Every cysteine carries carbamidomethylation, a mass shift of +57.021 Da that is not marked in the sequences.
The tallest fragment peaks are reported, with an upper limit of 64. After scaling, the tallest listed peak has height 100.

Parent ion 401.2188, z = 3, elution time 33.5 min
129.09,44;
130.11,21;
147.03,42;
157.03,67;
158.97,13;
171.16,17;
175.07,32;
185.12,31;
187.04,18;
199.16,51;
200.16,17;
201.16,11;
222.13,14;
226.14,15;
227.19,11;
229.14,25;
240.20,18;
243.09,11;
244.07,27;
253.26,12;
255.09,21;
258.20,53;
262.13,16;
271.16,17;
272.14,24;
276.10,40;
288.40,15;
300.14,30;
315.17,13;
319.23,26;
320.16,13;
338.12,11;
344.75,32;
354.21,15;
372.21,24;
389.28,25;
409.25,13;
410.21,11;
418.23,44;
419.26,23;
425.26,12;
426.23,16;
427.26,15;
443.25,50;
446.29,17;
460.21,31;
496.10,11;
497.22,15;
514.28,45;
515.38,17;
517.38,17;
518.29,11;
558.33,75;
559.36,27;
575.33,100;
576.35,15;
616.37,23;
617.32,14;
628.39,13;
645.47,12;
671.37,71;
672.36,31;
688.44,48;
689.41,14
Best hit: DKQAALDALEK
P(correct): 0.99
Modified residues: none; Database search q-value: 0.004; Precursor neutral mass: 1200.635 Da
Fragment ions:
129.09,44 (y1-18);
130.11,21 (?);
147.03,42 (y1);
157.03,67 (?);
158.97,13 (?);
171.16,17 (?);
175.07,32 (?);
185.12,31 (?);
187.04,18 (?);
199.16,51 (?);
200.16,17 (?);
201.16,11 (?);
222.13,14 (?);
226.14,15 (b2-18);
227.19,11 (?);
229.14,25 (?);
240.20,18 (?);
243.09,11 (?);
244.07,27 (b2);
253.26,12 (?);
255.09,21 (?);
258.20,53 (?);
262.13,16 (?);
271.16,17 (?);
272.14,24 (?);
276.10,40 (y2);
288.40,15 (y5^2);
300.14,30 (?);
315.17,13 (?);
319.23,26 (?);
320.16,13 (?);
338.12,11 (?);
344.75,32 (y6^2);
354.21,15 (b3-18);
372.21,24 (?);
389.28,25 (y3);
409.25,13 (?);
410.21,11 (?);
418.23,44 (?);
419.26,23 (?);
425.26,12 (b4-18);
426.23,16 (b4-17);
427.26,15 (?);
443.25,50 (b4);
446.29,17 (?);
460.21,31 (y4);
496.10,11 (?);
497.22,15 (?);
514.28,45 (b5);
515.38,17 (b5+i);
517.38,17 (?);
518.29,11 (?);
558.33,75 (?);
559.36,27 (?);
575.33,100 (y5);
576.35,15 (y5+i);
616.37,23 (?);
617.32,14 (?);
628.39,13 (?);
645.47,12 (?);
671.37,71 (?);
672.36,31 (?);
688.44,48 (y6);
689.41,14 (y6+i)

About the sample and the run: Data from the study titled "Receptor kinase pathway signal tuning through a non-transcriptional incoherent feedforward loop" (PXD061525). Species of origin: Arabidopsis thaliana. Experimental condition: treatment: CLE45 peptide; material: roots; dose: 20 nM; time: 3 h treatment; extract: anti-GFP immunoprecipitate, gel lane 15-250 kDa. The protease used was trypsin. Instrument | Orbitrap Fusion. Fragment tolerance: 0.5 m/z.